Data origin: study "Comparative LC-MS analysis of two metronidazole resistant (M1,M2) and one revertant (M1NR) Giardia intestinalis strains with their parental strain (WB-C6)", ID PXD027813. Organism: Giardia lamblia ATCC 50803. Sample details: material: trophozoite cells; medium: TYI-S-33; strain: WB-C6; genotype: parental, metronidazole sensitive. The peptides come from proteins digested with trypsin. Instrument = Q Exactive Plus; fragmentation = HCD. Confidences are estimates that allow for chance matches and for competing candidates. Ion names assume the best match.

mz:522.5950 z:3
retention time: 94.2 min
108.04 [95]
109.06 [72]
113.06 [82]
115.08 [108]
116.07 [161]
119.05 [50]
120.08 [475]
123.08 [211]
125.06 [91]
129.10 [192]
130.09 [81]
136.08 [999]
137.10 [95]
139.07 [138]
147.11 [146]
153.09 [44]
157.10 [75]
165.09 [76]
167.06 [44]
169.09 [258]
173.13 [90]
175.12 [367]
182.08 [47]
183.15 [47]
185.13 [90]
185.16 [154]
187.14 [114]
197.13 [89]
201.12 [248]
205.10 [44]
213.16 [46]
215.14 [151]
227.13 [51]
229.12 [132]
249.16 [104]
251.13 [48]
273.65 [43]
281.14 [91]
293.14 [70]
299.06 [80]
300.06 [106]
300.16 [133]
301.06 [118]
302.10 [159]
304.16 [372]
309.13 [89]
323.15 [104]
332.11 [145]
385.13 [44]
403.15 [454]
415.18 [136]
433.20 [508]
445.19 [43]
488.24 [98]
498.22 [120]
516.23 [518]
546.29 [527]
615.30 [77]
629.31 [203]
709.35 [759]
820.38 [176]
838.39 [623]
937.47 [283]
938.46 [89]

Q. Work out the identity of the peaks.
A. 175.12 y1; 304.16 y2; 433.20 y3; 546.29 y4; 273.65 y4(2+); 709.35 y5; 838.39 y6; 937.47 y7; 215.14 b2; 445.19 b4; 516.23 b5; 629.31 b6; 820.38 y6-H2O; 197.13 b2-H2O; 498.22 b5-H2O; 187.14 a2; 488.24 a5; 185.13 int(AI); 185.16 int(IV-CO); 201.12 int(VE-CO); 213.16 int(IV); 229.12 int(VE); 300.16 int(DAI); 302.10 int(DDA); 332.11 int(TDD); 403.15 int(TDDA); 415.18 int(DDAI); 136.08 imm(Y)

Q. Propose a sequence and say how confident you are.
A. ITDDAIVEYLEER, almost certain

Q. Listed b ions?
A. b2, b4, b5 and b6.

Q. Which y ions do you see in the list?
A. y1, y2, y3, y4, y5, y6 and y7.

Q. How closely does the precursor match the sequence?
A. That is an error of +0.7 ppm, since the calculated m/z is 522.5946.

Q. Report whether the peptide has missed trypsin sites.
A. No missed sites.